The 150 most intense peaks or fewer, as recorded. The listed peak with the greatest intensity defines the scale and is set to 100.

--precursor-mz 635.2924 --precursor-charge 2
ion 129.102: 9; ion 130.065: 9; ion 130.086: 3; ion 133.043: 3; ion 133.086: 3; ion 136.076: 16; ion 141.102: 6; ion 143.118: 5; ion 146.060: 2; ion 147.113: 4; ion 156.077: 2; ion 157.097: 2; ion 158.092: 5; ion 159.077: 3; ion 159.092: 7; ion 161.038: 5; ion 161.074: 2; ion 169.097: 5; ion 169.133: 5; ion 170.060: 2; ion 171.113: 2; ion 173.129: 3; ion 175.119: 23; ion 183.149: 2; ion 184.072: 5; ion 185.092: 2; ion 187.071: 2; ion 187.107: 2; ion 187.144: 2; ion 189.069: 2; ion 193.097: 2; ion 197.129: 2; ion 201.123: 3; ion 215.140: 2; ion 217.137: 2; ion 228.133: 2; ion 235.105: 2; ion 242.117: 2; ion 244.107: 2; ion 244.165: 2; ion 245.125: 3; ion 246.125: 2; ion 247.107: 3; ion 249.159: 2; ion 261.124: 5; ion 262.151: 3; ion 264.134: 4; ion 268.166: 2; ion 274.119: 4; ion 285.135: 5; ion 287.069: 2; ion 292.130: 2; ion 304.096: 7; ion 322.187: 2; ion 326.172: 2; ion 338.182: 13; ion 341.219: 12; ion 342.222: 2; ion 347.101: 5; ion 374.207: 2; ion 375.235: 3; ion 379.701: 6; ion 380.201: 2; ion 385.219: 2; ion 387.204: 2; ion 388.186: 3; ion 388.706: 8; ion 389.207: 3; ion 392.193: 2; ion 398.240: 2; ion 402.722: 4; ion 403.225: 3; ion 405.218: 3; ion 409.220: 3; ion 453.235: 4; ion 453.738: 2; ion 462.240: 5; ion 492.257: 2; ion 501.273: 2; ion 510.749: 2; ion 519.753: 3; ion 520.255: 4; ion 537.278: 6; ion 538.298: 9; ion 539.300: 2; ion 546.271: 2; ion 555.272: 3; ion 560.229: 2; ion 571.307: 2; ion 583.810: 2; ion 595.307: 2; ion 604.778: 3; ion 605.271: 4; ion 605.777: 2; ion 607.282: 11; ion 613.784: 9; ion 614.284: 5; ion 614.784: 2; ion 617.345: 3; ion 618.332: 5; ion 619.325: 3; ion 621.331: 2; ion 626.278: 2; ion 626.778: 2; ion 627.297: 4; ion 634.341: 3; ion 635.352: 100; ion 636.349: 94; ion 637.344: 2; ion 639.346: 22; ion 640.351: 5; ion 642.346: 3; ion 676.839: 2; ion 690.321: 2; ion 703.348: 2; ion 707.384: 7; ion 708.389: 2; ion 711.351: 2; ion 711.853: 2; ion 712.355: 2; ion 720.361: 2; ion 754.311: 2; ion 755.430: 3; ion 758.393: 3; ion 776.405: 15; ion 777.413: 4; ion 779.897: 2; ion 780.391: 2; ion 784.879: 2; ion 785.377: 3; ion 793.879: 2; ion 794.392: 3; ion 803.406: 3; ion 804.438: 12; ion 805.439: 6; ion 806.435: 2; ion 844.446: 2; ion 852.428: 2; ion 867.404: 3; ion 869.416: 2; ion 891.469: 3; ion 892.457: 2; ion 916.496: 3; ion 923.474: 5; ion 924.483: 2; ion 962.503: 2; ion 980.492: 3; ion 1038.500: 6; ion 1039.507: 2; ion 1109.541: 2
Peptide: C[Carbamidomethyl]ADFHTYLSR
How sure: 0.99
PTMs: carbamidomethylation on C1
Share of listed intensity explained: 25%
Cleavages seen: 9 of 9
Organism: Homo sapiens
Annotation: 133.04 [a_1], 136.08 [imm Y], 158.09 [y_1-NH3], 175.12 [y_1], 245.13 [y_2-NH3], 262.15 [y_2], 347.10 [b_3], 375.24 [y_3], 379.70 [y_6-H2O(2+)], 380.20 [y_6-H2O(2+) iso1], 388.71 [y_6(2+)], 389.21 [y_6(2+) iso1], 453.24 [y_7-H2O(2+)], 453.74 [y_7-H2O(2+) iso1], 462.24 [y_7(2+)], 510.75 [y_8-H2O(2+)], 519.75 [y_8(2+)], 538.30 [y_4], 539.30 [y_4 iso1], 546.27 [y_9-H2O(2+)], 555.27 [y_9(2+)], 621.33 [y_5-H2O], 626.28 [precursor-H2O(2+)], 626.78 [precursor-NH3(2+)], 639.35 [y_5], 640.35 [y_5 iso1], 758.39 [y_6-H2O], 776.41 [y_6], 777.41 [y_6 iso1], 923.47 [y_7], 924.48 [y_7 iso1], 1038.50 [y_8], 1039.51 [y_8 iso1], 1109.54 [y_9]

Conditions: The sample under study is from Homo sapiens. Sample conditions: material: lens fiber cells; extract: urea-insoluble fraction; lens region: inner nucleus. Protease for the digest: trypsin. Fragmentation by HCD; spectra measured on Q Exactive.